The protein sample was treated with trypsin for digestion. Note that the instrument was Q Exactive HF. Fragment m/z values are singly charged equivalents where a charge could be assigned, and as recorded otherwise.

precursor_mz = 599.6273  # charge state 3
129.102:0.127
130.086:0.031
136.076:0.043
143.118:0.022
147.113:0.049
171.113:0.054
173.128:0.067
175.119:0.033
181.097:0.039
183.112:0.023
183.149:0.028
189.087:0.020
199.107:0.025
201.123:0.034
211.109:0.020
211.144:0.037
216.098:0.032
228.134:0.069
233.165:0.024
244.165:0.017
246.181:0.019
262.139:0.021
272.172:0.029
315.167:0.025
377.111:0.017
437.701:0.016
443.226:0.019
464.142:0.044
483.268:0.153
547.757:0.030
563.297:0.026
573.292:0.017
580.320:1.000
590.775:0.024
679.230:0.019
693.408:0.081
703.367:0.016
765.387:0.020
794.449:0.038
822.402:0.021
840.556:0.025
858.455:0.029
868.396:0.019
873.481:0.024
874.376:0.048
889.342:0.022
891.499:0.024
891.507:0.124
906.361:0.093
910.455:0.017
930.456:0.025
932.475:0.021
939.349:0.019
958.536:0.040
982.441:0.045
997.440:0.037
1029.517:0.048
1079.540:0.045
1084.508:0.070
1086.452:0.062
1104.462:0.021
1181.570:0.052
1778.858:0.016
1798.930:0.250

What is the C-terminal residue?
Arginine, written R.

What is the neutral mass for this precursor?
Neutral mass = 3 × (m/z − 1.00728) = 1795.860 Da.

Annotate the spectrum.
[(171.113, "int(PT-CO)"), (175.119, "y1"), (181.097, "int(PT-H2O)"), (183.149, "int(LP-CO)"), (199.107, "int(PT)"), (211.109, "b2-NH3"), (211.144, "int(LP)"), (216.098, "int(SQ)"), (228.134, "b2"), (272.172, "y2"), (315.167, "b3"), (377.111, "int(M[Oxidation]ND)"), (443.226, "b4"), (464.142, "int(SM[Oxidation]ND)"), (483.268, "y4"), (563.297, "y5-NH3"), (580.320, "y5"), (693.408, "y6"), (794.449, "y7"), (889.342, "b8-NH3"), (891.507, "y8"), (906.361, "b8"), (1086.452, "b10-H2O"), (1104.462, "b10")]

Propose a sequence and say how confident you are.
INSQSM[Oxidation]NDPTLPPNPR
Match probability: 0.99

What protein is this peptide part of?
Signal transducer, putative (DUF3550/UPF0682) (At3g03570, F4J153), residues 279 to 294 (other genes whose proteins hold it: 2).